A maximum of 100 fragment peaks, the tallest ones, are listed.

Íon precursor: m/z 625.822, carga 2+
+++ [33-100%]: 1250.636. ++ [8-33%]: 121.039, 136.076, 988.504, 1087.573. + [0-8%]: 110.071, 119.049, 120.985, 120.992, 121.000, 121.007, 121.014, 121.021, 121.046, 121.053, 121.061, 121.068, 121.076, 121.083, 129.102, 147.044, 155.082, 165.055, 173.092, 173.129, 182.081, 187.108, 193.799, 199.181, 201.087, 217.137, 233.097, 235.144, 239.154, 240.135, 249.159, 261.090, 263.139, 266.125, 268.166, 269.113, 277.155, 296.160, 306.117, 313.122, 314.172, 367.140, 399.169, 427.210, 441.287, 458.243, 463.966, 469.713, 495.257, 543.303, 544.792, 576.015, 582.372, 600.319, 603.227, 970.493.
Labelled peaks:
m/z 136.076: imm Y
m/z 182.081: y1
m/z 235.144: a2
m/z 263.139: b2
m/z 600.319: y4
m/z 970.493: b7
m/z 988.504: y7
m/z 1087.573: y8
m/z 1250.636: parent
Peptide call: YVTRMYRVY (prob. 0.98)
Mods: none
Theoretical neutral mass: 1249.6278 Da
Backbone bonds with an ion: 5 of 8
Protein: Protein flightless-1 homolog (FLII, Q13045)
Observed mass: 1249.629 Da
Stretches of unproven order: T3-M5, Y6-R7

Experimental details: Sample species: Homo sapiens. Experimental condition: material: primary tumor tissue (colon); clinical group: colorectal adenocarcinoma; extract: HLA class I peptides (W6/32 immunoprecipitation). Protease treatment was omitted before the peptides were measured. Measurements were performed with Orbitrap Ascend as the instrument.